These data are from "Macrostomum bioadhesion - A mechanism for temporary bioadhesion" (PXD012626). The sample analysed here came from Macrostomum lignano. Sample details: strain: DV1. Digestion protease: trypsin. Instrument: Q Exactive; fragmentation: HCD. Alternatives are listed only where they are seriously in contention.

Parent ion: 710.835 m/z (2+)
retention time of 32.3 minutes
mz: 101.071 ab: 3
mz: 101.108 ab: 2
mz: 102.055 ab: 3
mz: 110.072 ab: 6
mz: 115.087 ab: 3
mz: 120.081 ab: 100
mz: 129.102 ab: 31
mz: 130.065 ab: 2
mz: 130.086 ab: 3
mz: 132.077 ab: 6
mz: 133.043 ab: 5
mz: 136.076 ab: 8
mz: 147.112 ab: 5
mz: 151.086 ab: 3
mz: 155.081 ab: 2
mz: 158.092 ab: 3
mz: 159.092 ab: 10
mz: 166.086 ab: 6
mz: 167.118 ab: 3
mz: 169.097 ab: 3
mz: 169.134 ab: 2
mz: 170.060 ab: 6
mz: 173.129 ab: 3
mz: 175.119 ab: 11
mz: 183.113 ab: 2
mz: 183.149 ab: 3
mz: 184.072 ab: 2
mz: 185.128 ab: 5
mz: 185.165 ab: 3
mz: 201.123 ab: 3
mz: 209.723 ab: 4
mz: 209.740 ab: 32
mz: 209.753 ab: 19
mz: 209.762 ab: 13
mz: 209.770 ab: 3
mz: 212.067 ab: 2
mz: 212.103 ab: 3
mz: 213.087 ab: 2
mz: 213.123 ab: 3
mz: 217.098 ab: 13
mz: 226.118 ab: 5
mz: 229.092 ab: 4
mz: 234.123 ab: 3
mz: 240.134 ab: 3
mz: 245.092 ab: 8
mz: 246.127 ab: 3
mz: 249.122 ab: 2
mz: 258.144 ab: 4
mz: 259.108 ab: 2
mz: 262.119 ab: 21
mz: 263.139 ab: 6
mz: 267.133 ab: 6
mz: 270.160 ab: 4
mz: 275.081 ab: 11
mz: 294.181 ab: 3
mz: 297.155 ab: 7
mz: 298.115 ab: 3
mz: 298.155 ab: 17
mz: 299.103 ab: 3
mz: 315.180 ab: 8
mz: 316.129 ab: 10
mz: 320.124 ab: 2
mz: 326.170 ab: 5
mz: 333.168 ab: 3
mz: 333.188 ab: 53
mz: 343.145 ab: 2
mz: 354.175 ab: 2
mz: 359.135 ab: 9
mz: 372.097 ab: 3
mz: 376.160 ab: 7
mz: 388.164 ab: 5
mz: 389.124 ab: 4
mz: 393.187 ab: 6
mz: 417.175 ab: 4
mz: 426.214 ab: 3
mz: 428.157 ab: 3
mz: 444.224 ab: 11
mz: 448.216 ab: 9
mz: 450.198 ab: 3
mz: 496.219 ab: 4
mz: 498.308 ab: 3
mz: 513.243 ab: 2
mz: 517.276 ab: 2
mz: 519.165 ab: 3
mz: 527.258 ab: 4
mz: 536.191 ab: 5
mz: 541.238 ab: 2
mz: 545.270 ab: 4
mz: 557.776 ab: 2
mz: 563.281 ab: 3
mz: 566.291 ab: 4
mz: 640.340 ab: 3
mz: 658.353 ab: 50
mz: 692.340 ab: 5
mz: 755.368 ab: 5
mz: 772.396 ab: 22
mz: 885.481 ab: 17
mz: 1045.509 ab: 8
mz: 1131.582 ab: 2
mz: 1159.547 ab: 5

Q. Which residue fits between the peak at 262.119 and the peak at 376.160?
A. Difference 114.041, in line with asparagine (N) (residue mass 114.043).

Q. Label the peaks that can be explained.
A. 175.119 y1+ +R, 333.188 y3+ +GT, 448.216 y4+ +D, 658.353 y6+ +PI, 772.396 y7+ +N, 885.481 y8+ +L, 1045.509 y9+ +C(cam), 1159.547 y10+ +N, 262.119 b2+ +FN, 376.160 b3+ +N, 536.191 b4+ +C(cam), 158.092 y1-NH3+, 315.180 y3-H2O+, 640.340 y6-H2O+, 755.368 y7-NH3+, 245.092 b2-NH3+, 359.135 b3-NH3+, 519.165 b4-NH3+, 234.123 a2+, 212.103 int(NP), 229.092 int(NN), 275.081 int(NC(cam)), 326.170 int(PID), 388.164 int(NC(cam)L), 389.124 int(NNC(cam)), 120.081 imm. F, 133.043 imm. C(cam)

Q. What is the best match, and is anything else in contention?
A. FNNC(cam)LNPIDGTR, near certain, 99%